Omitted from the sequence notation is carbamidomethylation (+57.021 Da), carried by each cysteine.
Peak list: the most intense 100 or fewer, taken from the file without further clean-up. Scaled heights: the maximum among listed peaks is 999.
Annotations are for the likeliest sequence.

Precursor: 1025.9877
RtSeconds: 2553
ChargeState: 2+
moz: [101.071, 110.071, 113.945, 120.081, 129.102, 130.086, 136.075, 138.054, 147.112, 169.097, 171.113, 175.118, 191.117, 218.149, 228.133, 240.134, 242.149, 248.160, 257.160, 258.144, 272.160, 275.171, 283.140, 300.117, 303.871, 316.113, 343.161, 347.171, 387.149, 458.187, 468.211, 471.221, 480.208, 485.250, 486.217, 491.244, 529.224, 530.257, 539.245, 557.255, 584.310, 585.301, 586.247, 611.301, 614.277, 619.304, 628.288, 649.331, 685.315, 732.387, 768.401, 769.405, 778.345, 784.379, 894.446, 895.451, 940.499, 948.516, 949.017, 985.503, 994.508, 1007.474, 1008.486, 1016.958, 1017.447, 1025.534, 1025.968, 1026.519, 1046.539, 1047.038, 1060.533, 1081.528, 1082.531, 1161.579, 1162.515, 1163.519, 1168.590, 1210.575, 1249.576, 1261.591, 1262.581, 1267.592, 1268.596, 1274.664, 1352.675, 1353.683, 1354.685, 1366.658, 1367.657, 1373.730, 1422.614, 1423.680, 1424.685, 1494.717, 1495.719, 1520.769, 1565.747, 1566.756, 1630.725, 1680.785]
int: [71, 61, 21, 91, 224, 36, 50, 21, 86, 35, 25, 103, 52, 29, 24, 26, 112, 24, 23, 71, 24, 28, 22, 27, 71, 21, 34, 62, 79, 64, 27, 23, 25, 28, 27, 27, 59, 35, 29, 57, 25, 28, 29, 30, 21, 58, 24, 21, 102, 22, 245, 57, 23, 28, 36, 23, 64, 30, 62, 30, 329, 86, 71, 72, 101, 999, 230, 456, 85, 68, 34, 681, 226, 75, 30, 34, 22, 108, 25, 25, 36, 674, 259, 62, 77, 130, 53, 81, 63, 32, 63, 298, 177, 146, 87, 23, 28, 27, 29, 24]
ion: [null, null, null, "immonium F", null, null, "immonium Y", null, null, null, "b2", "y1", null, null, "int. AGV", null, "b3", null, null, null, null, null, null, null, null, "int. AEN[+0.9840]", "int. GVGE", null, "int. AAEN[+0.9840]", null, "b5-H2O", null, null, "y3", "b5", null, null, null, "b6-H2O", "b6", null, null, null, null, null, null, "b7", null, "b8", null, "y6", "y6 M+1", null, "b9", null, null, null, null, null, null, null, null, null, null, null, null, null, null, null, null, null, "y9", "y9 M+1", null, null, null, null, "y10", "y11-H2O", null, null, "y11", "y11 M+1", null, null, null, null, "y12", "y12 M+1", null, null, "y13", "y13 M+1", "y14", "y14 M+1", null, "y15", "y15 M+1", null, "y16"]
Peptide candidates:
#1 VAAEN[+0.9840]AAGVGEPSEPSVFYR (0.98)
Modifications: deamidation on N5
Molecular formula: C90H135N23O32
Precursor mass error: -1.7 ppm
Backbone bonds with an ion: 13 of 19
Protein match: Titin (TTN, Q8WZ42)
Protein's organism: Homo sapiens
Order not shown by the fragments: V1-A2, P12-E14, P15-V17, F18-Y19

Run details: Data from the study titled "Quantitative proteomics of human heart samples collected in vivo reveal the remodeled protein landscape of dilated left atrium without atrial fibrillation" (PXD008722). Sample source (organism): Homo sapiens. Sample conditions: material: right atrium biopsy; clinical group: mitral valve regurgitation; fraction: 9. The protein sample was treated with trypsin for digestion. Instrument: Q Exactive (fragmentation by HCD).